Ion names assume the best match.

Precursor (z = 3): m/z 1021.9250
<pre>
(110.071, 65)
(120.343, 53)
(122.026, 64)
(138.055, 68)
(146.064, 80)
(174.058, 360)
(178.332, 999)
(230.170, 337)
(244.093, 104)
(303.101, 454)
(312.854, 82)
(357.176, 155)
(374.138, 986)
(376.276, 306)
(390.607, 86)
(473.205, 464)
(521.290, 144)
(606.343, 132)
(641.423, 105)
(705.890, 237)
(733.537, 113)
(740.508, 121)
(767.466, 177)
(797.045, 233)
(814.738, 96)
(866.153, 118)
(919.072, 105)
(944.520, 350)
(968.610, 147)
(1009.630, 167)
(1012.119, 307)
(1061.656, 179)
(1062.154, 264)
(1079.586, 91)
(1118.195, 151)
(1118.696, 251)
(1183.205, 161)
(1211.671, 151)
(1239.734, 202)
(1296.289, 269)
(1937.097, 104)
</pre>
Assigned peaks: y1 (376.276) | y2 (733.537) | y4 (1009.630) | y6(2+) (740.508) | y7(2+) (797.045) | y9(2+) (919.072) | y10(2+) (968.610) | y11(2+) (1012.119) | y12(2+) (1061.656) | y13(2+) (1118.195) | y15(2+) (1239.734) | y16(2+) (1296.289) | b1 (174.058) | b2 (303.101) | b3 (374.138) | b4 (473.205) | a1 (146.064) | NE internal (244.093) | LNE internal (357.176) | tag ion (230.170) | y12(2+) 13C (1062.154) | y13(2+) 13C (1118.696)
Best match: [Acetyl]-MEAVLNELVSVEDLLK[TMT6plex]FEK[TMT6plex]K[TMT6plex]
Assignment confidence: 99%
Mods: acetylation on the N-terminus, a TMT 6/10/11-plex tag on K16, a TMT 6/10/11-plex tag on K19 and a TMT 6/10/11-plex tag on K20
Formula: C131[13C]12H238N27[15N]3O40S
Precursor error: -0.5 ppm
Share of listed intensity explained: 64%
Bonds covered: 15 of 19
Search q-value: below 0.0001
Observed mass: 3062.753 Da
Residues whose order the peaks leave open: N6-E7, E12-D13, L15-K16, F17-E18

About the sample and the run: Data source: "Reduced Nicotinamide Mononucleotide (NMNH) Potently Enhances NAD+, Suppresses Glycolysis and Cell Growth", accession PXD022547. Source organism: Homo sapiens. The sample: material: cultured cells. Enzymatic digestion was performed using trypsin. These are HCD spectra acquired on Orbitrap Fusion Lumos.